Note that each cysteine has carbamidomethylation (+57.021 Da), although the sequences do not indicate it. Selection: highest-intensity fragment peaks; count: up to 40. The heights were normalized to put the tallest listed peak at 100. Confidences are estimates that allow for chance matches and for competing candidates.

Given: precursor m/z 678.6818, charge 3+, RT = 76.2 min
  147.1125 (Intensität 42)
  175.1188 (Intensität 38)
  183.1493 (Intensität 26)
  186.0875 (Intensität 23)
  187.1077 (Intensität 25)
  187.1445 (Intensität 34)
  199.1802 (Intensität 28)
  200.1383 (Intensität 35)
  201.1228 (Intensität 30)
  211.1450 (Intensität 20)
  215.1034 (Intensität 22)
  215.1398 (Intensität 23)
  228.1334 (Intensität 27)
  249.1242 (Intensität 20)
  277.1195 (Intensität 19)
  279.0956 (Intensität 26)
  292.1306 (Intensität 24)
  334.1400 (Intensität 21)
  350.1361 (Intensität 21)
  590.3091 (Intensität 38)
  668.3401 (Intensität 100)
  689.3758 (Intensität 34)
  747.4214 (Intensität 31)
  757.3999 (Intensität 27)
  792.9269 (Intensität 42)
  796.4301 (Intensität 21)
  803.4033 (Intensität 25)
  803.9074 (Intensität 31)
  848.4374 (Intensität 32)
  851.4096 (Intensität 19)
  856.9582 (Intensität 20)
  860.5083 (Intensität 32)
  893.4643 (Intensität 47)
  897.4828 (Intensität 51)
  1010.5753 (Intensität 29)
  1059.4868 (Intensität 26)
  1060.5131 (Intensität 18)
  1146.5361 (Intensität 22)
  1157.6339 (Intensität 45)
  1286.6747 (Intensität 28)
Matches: {"TGYQANIEFLTKPFYGGK": 0.99}
Modifications: none; Formula: C96H140N22O27; Theoretical neutral mass: 2033.0258 Da; Matched intensity: 38%; Observed mass: 2033.024 Da
Fragment ions:
  147.1125 (Intensität 42) y1
  175.1188 (Intensität 38) ?
  183.1493 (Intensität 26) ?
  186.0875 (Intensität 23) ?
  187.1077 (Intensität 25) y2-17
  187.1445 (Intensität 34) ?
  199.1802 (Intensität 28) ?
  200.1383 (Intensität 35) ?
  201.1228 (Intensität 30) ?
  211.1450 (Intensität 20) ?
  215.1034 (Intensität 22) ?
  215.1398 (Intensität 23) ?
  228.1334 (Intensität 27) ?
  249.1242 (Intensität 20) ?
  277.1195 (Intensität 19) ?
  279.0956 (Intensität 26) ?
  292.1306 (Intensität 24) ?
  334.1400 (Intensität 21) ?
  350.1361 (Intensität 21) ?
  590.3091 (Intensität 38) ?
  668.3401 (Intensität 100) y6
  689.3758 (Intensität 34) ?
  747.4214 (Intensität 31) ?
  757.3999 (Intensität 27) y13(2+)
  792.9269 (Intensität 42) y14(2+)
  796.4301 (Intensität 21) y7
  803.4033 (Intensität 25) ?
  803.9074 (Intensität 31) ?
  848.4374 (Intensität 32) y15-17(2+)
  851.4096 (Intensität 19) ?
  856.9582 (Intensität 20) y15(2+)
  860.5083 (Intensität 32) ?
  893.4643 (Intensität 47) ?
  897.4828 (Intensität 51) y8
  1010.5753 (Intensität 29) y9
  1059.4868 (Intensität 26) ?
  1060.5131 (Intensität 18) ?
  1146.5361 (Intensität 22) ?
  1157.6339 (Intensität 45) y10
  1286.6747 (Intensität 28) y11
Probable co-eluting peptide: GEFEGFVAMVNR [z=2] - 175.1188 -> y1, 334.1400 -> b3, 590.3091 -> y5, 689.3758 -> y6, 893.4643 -> y8

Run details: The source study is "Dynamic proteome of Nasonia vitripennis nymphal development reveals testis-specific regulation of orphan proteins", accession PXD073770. The biological source of the sample is Nasonia vitripennis. The enzyme used for digestion was trypsin. Instrument = Q Exactive HF.